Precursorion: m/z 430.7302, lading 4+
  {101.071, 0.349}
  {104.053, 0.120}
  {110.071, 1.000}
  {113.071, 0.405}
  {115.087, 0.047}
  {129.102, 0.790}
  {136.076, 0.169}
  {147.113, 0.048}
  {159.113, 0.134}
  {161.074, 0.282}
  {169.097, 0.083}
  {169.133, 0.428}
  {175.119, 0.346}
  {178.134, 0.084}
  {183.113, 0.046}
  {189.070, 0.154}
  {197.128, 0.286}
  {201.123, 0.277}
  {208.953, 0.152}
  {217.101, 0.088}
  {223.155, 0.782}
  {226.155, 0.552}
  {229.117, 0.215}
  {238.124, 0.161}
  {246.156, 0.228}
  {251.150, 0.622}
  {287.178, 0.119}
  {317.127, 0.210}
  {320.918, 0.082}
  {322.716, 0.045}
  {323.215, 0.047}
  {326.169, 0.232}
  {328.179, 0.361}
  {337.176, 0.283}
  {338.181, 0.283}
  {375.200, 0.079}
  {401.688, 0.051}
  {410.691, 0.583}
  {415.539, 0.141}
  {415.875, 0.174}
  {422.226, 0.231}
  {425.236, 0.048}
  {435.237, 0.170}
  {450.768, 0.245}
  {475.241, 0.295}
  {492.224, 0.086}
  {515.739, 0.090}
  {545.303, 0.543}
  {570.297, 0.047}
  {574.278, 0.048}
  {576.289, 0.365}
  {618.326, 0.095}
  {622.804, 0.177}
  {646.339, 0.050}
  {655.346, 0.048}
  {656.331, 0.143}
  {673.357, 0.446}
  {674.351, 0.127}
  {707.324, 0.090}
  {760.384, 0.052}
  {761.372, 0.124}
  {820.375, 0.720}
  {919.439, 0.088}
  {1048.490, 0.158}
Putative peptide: HIPKPVEVPM(+15.99)THYR
Probability correct: 60%
Next best: HIPKPVEVP(+15.99)MTHYR (35%)
Too few site-determining ions to place the modification firmly.
Source protein: Alveolin domain containing intermediate filament IMC4 (BN1205_024040, A0A0F7UX90)
Position in protein: 226-239
Organism: Toxoplasma gondii
Neutral mass: 1718.892 Da
Fragment assignments for the leading candidate:
imm M 104.05
imm H 110.07
imm Y 136.08
int(PV-CO) 169.13
y1 175.12
int(PV) 197.13
int(VE-CO) 201.12
a2 223.16
int(PK) 226.16
int(VE) 229.12
y3++ 238.12
b2 251.15
b5++ 287.18
int(PVE) 326.17
y2 338.18
y6-H2O++ 401.69
y6++ 410.69
y10+++ 415.54
y10+++ 13C 415.88
int(PVEV) 425.24
b8++ 450.77
y3 475.24
y8-H2O++ 515.74
y9++ 574.28
y4 576.29
y10++ 622.80
y6 820.38
y7 919.44
y8 1048.49

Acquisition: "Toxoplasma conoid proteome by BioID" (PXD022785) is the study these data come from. The sample under study is from Toxoplasma gondii RH. The study sought to identify conoid-associated proteins in Toxoplasma gondii tachyzoites by proximity biotinylation (BioID). Three apical bait proteins (SAS6L, RNG2, MORN3) were fused to the biotin ligase BirA*, and streptavidin-enriched proteins were compared with those from the untagged parental line by label-free spectral counting. Sample details: strain: RH Δku80 TATi; material: tachyzoites; treatment: biotin; dose: 150 µM; time: 24 h; medium: ED1 medium in human foreskin fibroblasts; extract: streptavidin pulldown. Protein cleavage by trypsin. The mass spectrometer was Q Exactive.